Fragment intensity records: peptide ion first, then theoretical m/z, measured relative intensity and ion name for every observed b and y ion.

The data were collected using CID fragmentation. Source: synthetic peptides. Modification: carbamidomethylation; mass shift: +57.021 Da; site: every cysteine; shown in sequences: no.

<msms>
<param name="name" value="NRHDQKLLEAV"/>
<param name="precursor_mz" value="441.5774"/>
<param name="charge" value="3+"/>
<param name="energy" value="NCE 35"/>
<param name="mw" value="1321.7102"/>
<productMz>136.079 189.123 204.609 262.122 271.151 318.166 326.152 336.718 390.199 400.747 408.210 431.250 446.741 458.261 503.283 523.237 526.790 544.334 567.804 603.323 651.296 672.429 779.391 800.488 892.475 915.515 1005.559</productMz>
<rel_int>0.01 0.05 0.01 0.05 0.03 0.01 0.03 0.01 0.01 0.01 0.04 0.01 0.01 0.01 0.07 0.05 0.01 0.01 0.22 1.00 0.03 0.01 0.01 0.01 0.01 0.01 0.01</rel_int>
<ann>"b2++" "y2+" "b3++" "b4++" "b2+" "y3+" "b5++" "y6++" "b6++" "y7++" "b3+" "y4+" "b7++" "y8++" "b8++" "b4+" "y9++" "y5+" "b9++" "b10++" "b5+" "y6+" "b6+" "y7+" "b7+" "y8+" "b8+"</ann>
</msms>

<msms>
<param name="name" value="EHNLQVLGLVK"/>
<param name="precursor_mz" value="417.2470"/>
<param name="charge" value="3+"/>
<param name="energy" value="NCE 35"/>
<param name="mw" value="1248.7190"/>
<productMz>147.113 191.079 246.181 247.622 265.189 267.109 311.651 314.723 359.265 361.185 378.753 381.152 416.287 417.727 435.295 446.238 492.316 494.236 502.780 529.371 552.314 560.846 622.294 628.439 721.363 756.498 891.468 1004.552</productMz>
<rel_int>0.13 0.01 0.17 0.07 0.34 0.02 0.74 0.16 0.10 0.72 0.09 0.13 0.05 0.01 0.04 0.03 0.02 0.15 0.31 1.00 0.11 0.06 0.23 0.73 0.28 0.02 0.01 0.01</rel_int>
<ann>"y1+" "b3++" "y2+" "b4++" "y5++" "b2+" "b5++" "y6++" "y3+" "b6++" "y7++" "b3+" "y4+" "b7++" "y8++" "b8++" "y9++" "b4+" "b9++" "y5+" "b10++" "y10++" "b5+" "y6+" "b6+" "y7+" "b8+" "b9+"</ann>
</msms>

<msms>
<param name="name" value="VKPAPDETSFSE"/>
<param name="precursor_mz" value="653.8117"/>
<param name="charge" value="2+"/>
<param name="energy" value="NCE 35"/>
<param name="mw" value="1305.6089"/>
<productMz>228.171 235.092 325.223 369.195 382.161 396.261 463.235 469.193 493.313 536.769 570.241 580.285 604.278 608.340 699.283 737.383 814.310 838.430 911.363 925.463 982.400 1072.531 1079.453 1159.563 1207.548</productMz>
<rel_int>0.14 0.12 0.11 0.01 0.04 0.04 0.01 0.02 0.01 0.02 0.05 0.07 0.04 0.04 0.02 0.07 0.01 0.08 0.29 0.09 0.01 0.32 1.00 0.10 0.01</rel_int>
<ann>"b2+" "y2+" "b3+" "b7++" "y3+" "b4+" "b9++" "y4+" "b5+" "b10++" "y5+" "b11++" "y11++" "b6+" "y6+" "b7+" "y7+" "b8+" "y8+" "b9+" "y9+" "b10+" "y10+" "b11+" "y11+"</ann>
</msms>

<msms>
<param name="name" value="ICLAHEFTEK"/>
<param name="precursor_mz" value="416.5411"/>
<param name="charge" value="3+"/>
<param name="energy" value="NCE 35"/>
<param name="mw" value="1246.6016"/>
<productMz>147.113 189.105 274.122 276.155 298.155 327.161 362.676 377.203 387.206 395.690 431.209 436.210 458.243 487.751 524.271 551.255 567.766 595.302 653.314 724.345 790.373 861.410 871.413 972.461 974.494</productMz>
<rel_int>0.02 0.01 0.15 0.01 0.07 0.01 0.05 0.02 0.02 0.19 0.13 0.01 0.01 1.00 0.06 0.02 0.92 0.02 0.08 0.01 0.02 0.02 0.01 0.01 0.01</rel_int>
<ann>"y1+" "y3++" "b2+" "y2+" "b5++" "y5++" "b6++" "y3+" "b3+" "y6++" "y7++" "b7++" "b4+" "y8++" "y4+" "b9++" "y9++" "b5+" "y5+" "b6+" "y6+" "y7+" "b7+" "b8+" "y8+"</ann>
</msms>